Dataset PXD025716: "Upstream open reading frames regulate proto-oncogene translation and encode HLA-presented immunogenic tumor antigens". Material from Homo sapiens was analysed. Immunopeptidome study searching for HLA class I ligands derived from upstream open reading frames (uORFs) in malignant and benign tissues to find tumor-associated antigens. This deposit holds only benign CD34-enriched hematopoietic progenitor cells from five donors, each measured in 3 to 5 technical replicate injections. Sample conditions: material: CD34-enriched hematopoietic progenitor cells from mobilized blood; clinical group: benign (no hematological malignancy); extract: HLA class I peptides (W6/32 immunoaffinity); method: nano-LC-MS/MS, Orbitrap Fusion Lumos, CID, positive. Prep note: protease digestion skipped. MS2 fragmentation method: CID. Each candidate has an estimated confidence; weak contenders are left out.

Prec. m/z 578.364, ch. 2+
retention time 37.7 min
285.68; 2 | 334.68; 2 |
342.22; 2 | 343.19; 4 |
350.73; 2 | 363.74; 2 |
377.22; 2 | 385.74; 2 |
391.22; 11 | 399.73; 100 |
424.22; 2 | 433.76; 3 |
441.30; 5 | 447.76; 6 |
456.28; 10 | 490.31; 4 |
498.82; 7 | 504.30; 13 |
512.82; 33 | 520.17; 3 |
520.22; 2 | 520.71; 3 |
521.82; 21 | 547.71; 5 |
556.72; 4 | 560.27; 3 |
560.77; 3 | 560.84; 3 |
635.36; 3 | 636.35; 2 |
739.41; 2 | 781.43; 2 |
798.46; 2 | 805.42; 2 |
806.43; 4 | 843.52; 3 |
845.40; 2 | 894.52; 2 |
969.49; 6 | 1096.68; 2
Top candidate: RRKEIDLLL (high, 99%)
Modified residues: none | Organism: Homo sapiens | Neutral mass: 1154.713 Da | Stretches of unproven order: none
Ions assigned:
* 285.68 = b4++
* 342.22 = b5++
* 391.22 = b6-NH3++
* 399.73 = b6++
* 441.30 = b3+
* 447.76 = b7-NH3++
* 456.28 = b7++
* 504.30 = b8-NH3++
* 512.82 = b8++
* 781.43 = b6-NH3+
* 798.46 = b6+
* 843.52 = y7+
* 894.52 = b7-NH3+